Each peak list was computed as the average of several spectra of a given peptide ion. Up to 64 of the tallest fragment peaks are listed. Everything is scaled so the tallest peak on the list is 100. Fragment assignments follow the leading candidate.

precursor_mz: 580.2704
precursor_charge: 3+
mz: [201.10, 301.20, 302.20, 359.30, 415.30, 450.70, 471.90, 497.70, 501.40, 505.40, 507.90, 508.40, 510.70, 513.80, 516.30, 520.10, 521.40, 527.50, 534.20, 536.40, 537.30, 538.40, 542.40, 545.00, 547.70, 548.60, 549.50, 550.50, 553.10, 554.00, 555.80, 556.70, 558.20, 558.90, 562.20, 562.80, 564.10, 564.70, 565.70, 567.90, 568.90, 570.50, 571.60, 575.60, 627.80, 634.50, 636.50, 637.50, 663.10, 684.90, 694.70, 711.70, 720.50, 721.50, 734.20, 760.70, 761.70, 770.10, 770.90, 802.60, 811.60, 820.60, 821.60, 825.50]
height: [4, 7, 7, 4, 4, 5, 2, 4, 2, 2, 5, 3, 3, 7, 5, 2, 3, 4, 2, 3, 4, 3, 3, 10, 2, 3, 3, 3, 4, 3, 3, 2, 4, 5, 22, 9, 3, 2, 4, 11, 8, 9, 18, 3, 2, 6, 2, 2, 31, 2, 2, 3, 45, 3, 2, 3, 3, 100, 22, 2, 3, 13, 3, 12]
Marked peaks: 508.40 is y4, 663.10 is y12++, 720.50 is y13++ +D, 770.10 is y14++ +V, 820.60 is y15++ +T, 201.10 is b2 +VT, 415.30 is b4 +VD
Best match: VTVDGGGC(cam)HGYQVSFR, probability 99%
Theoretical neutral mass: 1737.7893 Da
Bond coverage: 5 of 15
From protein: Iron-sulfur assembly protein 2 (isa2, O43045)
Organism: Schizosaccharomyces pombe
Residues whose order the peaks leave open: G5-Q12, V13-R16

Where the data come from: Source organism: Schizosaccharomyces pombe. Fragmentation technique: CID. Fragment tolerance: 0.5 m/z.